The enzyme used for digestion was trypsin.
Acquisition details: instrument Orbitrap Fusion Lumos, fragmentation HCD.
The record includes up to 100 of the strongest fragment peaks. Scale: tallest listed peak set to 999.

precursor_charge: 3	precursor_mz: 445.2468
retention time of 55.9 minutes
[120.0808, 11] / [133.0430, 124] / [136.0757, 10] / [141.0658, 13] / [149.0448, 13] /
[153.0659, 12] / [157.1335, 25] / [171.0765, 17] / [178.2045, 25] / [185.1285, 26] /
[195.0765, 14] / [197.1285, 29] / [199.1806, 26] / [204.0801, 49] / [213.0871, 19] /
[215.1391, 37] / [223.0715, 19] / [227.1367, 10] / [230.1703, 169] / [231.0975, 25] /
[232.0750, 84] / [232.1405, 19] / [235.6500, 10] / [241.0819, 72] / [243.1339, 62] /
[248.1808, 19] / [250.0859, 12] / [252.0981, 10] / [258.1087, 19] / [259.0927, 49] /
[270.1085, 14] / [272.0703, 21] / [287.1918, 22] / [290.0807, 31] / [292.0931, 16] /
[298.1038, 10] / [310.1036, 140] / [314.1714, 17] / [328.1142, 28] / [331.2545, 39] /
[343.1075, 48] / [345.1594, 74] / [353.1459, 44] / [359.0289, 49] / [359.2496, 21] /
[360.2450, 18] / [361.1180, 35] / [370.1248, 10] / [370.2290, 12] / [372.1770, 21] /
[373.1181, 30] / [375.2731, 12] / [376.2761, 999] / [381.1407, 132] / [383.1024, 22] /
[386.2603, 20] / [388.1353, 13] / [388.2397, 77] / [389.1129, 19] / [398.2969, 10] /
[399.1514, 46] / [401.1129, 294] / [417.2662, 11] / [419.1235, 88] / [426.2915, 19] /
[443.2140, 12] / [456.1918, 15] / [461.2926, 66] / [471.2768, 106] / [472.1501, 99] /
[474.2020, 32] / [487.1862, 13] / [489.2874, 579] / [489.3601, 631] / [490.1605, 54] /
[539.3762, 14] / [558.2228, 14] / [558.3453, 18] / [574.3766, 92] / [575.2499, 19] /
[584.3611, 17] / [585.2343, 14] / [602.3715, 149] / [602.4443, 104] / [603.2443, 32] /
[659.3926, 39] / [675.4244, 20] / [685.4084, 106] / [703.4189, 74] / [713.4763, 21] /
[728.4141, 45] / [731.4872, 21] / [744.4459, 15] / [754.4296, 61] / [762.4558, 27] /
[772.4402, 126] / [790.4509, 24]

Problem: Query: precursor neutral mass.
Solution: 1332.719 Da. Working: subtract the proton mass 1.00728 from the m/z, then multiply by 3.

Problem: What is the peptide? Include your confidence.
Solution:
- EEC(+57.02)ALEIIK(+229.16) (0.99)

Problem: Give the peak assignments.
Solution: 133.0430 imm(C(cam)); 157.1335 internal-AL-CO; 185.1285 internal-AL; 204.0801 internal-C(+57.02)A-CO; 215.1391 internal-LE-CO; 230.1703 cleaved tag; 231.0975 a2+; 232.0750 internal-C(+57.02)A; 241.0819 b2-H2O+; 243.1339 internal-LE; 259.0927 b2+; 272.0703 internal-EC(+57.02)-H2O; 290.0807 internal-EC(+57.02); 314.1714 internal-ALE; 343.1075 internal-EC(+57.02)A-H2O; 345.1594 internal-C(+57.02)AL; 359.2496 y1-NH3+; 361.1180 internal-EC(+57.02)A; 376.2761 y1+; 401.1129 b3-H2O+; 419.1235 b3+; 472.1501 b4-H2O+; 474.2020 internal-EC(+57.02)AL; 489.3601 y2+; 490.1605 b4+; 575.2499 a5+; 585.2343 b5-H2O+; 602.4443 y3+; 603.2443 b5+; 713.4763 y4-H2O+; 731.4872 y4+

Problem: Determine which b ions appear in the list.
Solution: b2, b3, b4 and b5.